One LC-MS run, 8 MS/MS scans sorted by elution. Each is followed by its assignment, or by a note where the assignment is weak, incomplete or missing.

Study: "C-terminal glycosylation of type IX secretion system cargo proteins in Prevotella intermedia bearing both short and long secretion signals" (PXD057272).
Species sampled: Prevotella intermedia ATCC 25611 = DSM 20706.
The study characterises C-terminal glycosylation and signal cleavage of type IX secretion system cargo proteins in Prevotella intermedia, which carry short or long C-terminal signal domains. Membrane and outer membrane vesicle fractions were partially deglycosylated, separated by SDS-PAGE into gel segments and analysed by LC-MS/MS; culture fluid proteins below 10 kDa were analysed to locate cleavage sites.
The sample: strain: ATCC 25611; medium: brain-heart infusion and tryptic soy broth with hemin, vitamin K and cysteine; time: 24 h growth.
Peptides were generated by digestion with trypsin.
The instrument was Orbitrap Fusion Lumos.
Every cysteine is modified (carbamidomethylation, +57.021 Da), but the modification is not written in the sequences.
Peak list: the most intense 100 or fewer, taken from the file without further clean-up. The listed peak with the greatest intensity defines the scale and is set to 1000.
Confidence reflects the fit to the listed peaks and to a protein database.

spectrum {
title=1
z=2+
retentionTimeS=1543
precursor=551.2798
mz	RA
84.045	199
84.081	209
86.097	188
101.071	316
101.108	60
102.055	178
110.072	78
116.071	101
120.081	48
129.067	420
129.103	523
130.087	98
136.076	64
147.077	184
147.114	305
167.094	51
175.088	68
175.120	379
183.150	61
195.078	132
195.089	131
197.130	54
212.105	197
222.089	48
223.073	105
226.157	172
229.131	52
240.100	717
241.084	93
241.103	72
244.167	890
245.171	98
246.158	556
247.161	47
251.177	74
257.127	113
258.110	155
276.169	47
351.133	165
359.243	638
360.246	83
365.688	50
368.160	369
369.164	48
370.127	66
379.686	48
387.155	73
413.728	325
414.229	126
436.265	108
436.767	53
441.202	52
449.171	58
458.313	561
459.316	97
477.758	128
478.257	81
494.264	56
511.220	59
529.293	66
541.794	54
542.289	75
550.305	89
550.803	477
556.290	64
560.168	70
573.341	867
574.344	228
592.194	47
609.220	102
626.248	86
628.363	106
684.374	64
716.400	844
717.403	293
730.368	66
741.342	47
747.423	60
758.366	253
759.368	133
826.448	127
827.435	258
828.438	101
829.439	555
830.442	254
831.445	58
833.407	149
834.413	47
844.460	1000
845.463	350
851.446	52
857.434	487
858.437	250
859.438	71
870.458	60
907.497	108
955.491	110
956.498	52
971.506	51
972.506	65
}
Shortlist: {"EQQE[+14.0157]DVIAR": 0.90}
Fragment assignments: 84.045 = imm. E-H2O, 86.097 = imm. L/I, 101.071 = imm. Q, 102.055 = a1+, 175.120 = y1+, 229.131 = y2-NH3+, 240.100 = b2-H2O+, 241.084 = b2-NH3+, 241.103 = b2-H2O+ 13C, 246.158 = y2+, 247.161 = y2+ 13C, 257.127 = int QQ, 258.110 = b2+, 359.243 = y3+, 360.246 = y3+ 13C, 368.160 = b3-H2O+, 369.164 = b3-H2O+ 13C, 387.155 = int QE[+14.0157]D, 413.728 = y7-H2O++, 414.229 = y7-H2O++ 13C, 458.313 = y4+, 459.316 = y4+ 13C, 477.758 = y8-H2O++, 478.257 = y8-H2O++ 13C, 511.220 = b4-H2O+, 573.341 = y5+, 574.344 = y5+ 13C, 626.248 = b5-H2O+, 716.400 = y6+, 717.403 = y6+ 13C, 826.448 = y7-H2O+, 827.435 = y7-NH3+, 828.438 = y7-NH3+ 13C, 844.460 = y7+, 845.463 = y7+ 13C, 955.491 = y8-NH3+, 956.498 = y8-NH3+ 13C

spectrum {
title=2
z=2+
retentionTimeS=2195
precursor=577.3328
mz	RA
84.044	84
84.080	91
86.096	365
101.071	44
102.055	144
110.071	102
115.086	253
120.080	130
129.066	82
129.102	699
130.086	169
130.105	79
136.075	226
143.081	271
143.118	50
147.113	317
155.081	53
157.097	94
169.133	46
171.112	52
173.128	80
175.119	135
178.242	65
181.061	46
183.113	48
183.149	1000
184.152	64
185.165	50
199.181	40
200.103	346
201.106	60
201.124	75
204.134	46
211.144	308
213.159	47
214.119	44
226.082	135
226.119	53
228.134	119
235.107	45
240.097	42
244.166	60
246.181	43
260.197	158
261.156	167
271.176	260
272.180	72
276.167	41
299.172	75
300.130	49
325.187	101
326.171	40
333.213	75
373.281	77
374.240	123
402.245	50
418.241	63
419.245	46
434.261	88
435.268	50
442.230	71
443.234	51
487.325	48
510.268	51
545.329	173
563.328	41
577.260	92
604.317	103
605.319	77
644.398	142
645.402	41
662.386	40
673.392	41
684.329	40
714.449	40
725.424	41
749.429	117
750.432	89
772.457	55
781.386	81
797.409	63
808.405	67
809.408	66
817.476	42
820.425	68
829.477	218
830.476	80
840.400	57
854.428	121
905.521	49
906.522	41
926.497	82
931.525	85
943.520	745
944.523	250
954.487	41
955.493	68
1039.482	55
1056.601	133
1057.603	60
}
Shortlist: {"PINGQVGDLLK": 0.99}
Fragment assignments: 84.044 = imm. Q-NH3, 84.080 = imm. K-NH3, 86.096 = imm. L/I, 101.071 = imm. Q, 129.102 = y1-H2O+, 130.086 = y1-NH3+, 130.105 = y1-H2O+ 13C, 147.113 = y1+, 183.149 = a2+, 184.152 = a2+ 13C, 211.144 = b2+, 260.197 = y2+, 300.130 = int NGQ, 325.187 = b3+, 373.281 = y3+, 510.268 = b5+, 545.329 = y5+, 644.398 = y6+, 645.402 = y6+ 13C, 772.457 = y7+, 781.386 = b8+, 829.477 = y8+, 830.476 = y8+ 13C, 926.497 = y9-NH3+, 943.520 = y9+, 944.523 = y9+ 13C, 1056.601 = y10+, 1057.603 = y10+ 13C

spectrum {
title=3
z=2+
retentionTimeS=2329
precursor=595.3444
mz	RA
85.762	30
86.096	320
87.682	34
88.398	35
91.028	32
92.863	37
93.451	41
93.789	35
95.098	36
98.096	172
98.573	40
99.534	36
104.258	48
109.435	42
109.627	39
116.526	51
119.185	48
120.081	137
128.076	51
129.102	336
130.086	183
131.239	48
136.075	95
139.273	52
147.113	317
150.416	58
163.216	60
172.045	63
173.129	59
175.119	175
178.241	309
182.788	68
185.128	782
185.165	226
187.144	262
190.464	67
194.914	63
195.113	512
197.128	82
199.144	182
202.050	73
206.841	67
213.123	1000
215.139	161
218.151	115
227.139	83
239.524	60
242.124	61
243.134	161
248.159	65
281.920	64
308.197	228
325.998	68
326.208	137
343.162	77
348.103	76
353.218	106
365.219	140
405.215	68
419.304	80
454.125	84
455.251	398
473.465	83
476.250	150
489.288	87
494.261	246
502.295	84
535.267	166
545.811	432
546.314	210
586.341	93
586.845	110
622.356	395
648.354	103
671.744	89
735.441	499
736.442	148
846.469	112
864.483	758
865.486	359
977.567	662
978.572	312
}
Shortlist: {"[+26.0157]-VSIEIKEFAK": 0.75}
Fragment assignments: 86.096 = imm. L/I, 98.096 = a1+, 120.081 = imm. F, 129.102 = y1-H2O+, 130.086 = y1-NH3+, 147.113 = y1+, 185.128 = a2+, 195.113 = b2-H2O+, 213.123 = b2+, 215.139 = int IE-CO, 218.151 = y2+, 243.134 = int IE, 308.197 = b3-H2O+, 326.208 = b3+, 365.219 = y3+, 405.215 = int KEF, 455.251 = b4+, 476.250 = y4-H2O+, 489.288 = y8++, 494.261 = y4+, 586.341 = p-H2O++, 586.845 = p-H2O++ 13C, 622.356 = y5+, 735.441 = y6+, 736.442 = y6+ 13C, 846.469 = y7-H2O+, 864.483 = y7+, 865.486 = y7+ 13C, 977.567 = y8+, 978.572 = y8+ 13C

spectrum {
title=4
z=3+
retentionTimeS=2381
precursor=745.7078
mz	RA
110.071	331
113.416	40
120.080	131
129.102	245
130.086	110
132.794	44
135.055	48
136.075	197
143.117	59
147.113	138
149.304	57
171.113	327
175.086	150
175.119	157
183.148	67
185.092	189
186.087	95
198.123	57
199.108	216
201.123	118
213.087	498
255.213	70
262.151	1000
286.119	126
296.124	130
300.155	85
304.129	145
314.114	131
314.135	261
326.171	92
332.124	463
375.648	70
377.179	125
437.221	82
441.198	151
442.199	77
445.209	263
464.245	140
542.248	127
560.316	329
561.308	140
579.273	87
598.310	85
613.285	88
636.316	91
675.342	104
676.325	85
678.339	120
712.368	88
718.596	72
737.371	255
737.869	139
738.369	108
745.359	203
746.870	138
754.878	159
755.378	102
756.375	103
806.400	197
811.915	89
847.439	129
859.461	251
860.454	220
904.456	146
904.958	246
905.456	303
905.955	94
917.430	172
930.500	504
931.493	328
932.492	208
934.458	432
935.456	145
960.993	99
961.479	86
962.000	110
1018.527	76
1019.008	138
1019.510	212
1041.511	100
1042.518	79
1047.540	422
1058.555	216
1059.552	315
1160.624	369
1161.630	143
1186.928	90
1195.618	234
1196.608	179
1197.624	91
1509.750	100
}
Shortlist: {"TPDLDAIN[+0.9840]AQHQAALDALNSR": 0.60, "TPDLDAINAQ[+0.9840]HQAALDALNSR": 0.25, "TPDLDAINAQHQAALDALNSR at M+1": 0.05}
Fragment assignments (best match): 110.071 = imm. H, 171.113 = a2+, 175.119 = y1+, 199.108 = b2+, 262.151 = y2+, 296.124 = b3-H2O+, 300.155 = int LDA, 314.135 = b3+, 326.171 = int PDL, 441.198 = int PDLD, 442.199 = int PDLD 13C, 542.248 = b5+, 560.316 = y5+, 598.310 = y11++, 613.285 = b6+, 675.342 = y6+, 811.915 = y15++, 847.439 = y16++, 859.461 = y8+, 904.958 = y17++, 905.456 = y17++ 13C, 905.955 = y17++ 13C2, 930.500 = y9+, 961.479 = y18++, 1019.008 = y19++, 1019.510 = y19++ 13C, 1058.555 = y10+, 1195.618 = y11+, 1509.750 = y14+

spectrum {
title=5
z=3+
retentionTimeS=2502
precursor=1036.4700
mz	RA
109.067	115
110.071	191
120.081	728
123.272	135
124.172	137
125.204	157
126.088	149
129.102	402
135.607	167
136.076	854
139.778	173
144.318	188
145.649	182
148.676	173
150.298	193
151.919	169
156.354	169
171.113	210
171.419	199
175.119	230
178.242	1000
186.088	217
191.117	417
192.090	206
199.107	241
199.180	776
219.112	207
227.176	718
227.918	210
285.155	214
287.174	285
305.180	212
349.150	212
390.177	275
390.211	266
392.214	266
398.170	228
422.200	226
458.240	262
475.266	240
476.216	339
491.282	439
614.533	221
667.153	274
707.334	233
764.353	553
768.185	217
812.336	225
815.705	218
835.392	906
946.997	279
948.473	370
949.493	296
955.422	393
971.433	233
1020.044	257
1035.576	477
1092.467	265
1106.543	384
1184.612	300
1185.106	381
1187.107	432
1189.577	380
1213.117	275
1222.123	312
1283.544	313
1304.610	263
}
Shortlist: {"ILFSN[+0.9840]NFSTNYNHSVDM[+15.9949]ASIAGSTESQR": 0.40, "ILFSNN[+0.9840]FSTNYNHSVDM[+15.9949]ASIAGSTESQR": 0.25, "ILFSNNFSTNYN[+0.9840]HSVDM[+15.9949]ASIAGSTESQR": 0.15, "ILFSNNFSTN[+0.9840]YNHSVDM[+15.9949]ASIAGSTESQR": 0.10}
Fragment assignments (best match): 110.071 = imm. H, 120.081 = imm. F, 136.076 = imm. Y, 175.119 = y1+, 199.180 = a2+, 227.176 = b2+, 349.150 = int NFS, 390.211 = y3+, 707.334 = y6+, 764.353 = y7+, 835.392 = y8+, 948.473 = y9+, 1106.543 = y11+, 1189.577 = y12-CH4SO+, 1304.610 = y13-CH4SO+

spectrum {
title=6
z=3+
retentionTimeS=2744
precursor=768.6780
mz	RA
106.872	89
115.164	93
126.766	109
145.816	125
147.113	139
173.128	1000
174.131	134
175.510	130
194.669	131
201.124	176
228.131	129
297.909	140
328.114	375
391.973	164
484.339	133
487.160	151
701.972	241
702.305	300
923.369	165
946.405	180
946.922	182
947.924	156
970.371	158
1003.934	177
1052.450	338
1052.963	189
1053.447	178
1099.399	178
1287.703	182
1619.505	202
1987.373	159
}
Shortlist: {"SLPDDISSADYVQDVDQSALK with a calcium ion in place of two protons (+37.947 Da); the site is not settled": 0.40}
Fragment assignments: 147.113 = y1+, 173.128 = a2+, 174.131 = a2+ 13C, 201.124 = b2+, 701.972 = y19+++, 702.305 = y19+++ 13C, 946.405 = y17++, 1003.934 = y18++, 1052.450 = y19++

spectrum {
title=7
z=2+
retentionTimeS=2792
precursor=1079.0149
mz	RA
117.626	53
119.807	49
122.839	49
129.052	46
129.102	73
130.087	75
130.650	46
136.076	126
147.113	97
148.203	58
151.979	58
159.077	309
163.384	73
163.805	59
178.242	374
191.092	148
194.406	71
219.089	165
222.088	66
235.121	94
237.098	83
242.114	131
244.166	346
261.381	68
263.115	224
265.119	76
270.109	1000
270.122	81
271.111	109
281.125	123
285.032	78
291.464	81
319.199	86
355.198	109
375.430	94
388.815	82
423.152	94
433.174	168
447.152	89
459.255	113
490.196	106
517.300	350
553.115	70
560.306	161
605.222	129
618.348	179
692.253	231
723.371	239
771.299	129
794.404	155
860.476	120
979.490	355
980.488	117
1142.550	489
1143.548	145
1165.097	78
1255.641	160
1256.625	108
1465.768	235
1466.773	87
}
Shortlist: {"[+26.0157]-DQYGDSPLLYGQAYTSQPK": 0.90}
Fragment assignments: 129.102 = y1-H2O+, 130.087 = y1-NH3+, 136.076 = imm. Y, 147.113 = y1+, 242.114 = a2+, 244.166 = y2+, 265.119 = int YT, 270.109 = b2+, 271.111 = b2+ 13C, 355.198 = y3-NH3+, 423.152 = int YGDS, 433.174 = b3+, 459.255 = y4+, 490.196 = b4+, 560.306 = y5+, 605.222 = b5+, 692.253 = b6+, 723.371 = y6+, 771.299 = b7-H2O+, 794.404 = y7+, 979.490 = y9+, 980.488 = y9+ 13C, 1142.550 = y10+, 1143.548 = y10+ 13C, 1255.641 = y11+, 1465.768 = y13+, 1466.773 = y13+ 13C

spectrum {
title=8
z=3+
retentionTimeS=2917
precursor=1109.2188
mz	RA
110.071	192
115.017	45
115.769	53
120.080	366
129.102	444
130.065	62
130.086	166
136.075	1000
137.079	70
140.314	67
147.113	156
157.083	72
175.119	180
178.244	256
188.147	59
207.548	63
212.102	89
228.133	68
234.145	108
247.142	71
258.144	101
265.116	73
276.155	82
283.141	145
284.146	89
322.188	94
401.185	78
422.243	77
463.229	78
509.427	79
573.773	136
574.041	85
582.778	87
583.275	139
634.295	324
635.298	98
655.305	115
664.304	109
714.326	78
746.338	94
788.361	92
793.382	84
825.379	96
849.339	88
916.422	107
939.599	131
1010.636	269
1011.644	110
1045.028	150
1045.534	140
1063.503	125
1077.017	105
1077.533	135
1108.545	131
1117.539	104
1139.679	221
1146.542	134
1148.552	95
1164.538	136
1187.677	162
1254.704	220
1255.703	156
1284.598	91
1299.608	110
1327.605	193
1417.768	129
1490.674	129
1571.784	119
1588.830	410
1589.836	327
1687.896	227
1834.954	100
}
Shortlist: {"ERYANPGQFTYYFVGNYDEAALRPLIEK at M+1": 0.99}
Fragment assignments: 120.080 = imm. F, 129.102 = y1-H2O+, 130.086 = y1-NH3+, 136.075 = imm. Y, 137.079 = imm. Y 13C, 147.113 = y1+, 212.102 = int NP, 247.142 = int FV, 258.144 = y2-H2O+, 265.116 = int TY, 276.155 = y2+, 283.141 = int ANP, 573.773 = b10-H2O++, 582.778 = b10++, 583.275 = b10++ 13C, 634.295 = b5+, 635.298 = b5+ 13C, 655.305 = b11-H2O++, 664.304 = b11++, 714.326 = b6-NH3+, 788.361 = b7+, 916.422 = b8+, 939.599 = y8+, 1010.636 = y9+, 1011.644 = y9+ 13C, 1063.503 = b9+, 1139.679 = y10+, 1146.542 = b10-H2O+, 1164.538 = b10+, 1254.704 = y11+, 1255.703 = y11+ 13C, 1299.608 = a11+, 1327.605 = b11+, 1417.768 = y12+, 1490.674 = b12+, 1571.784 = y14-NH3+, 1588.830 = y14+, 1589.836 = y14+ 13C, 1687.896 = y15+, 1834.954 = y16+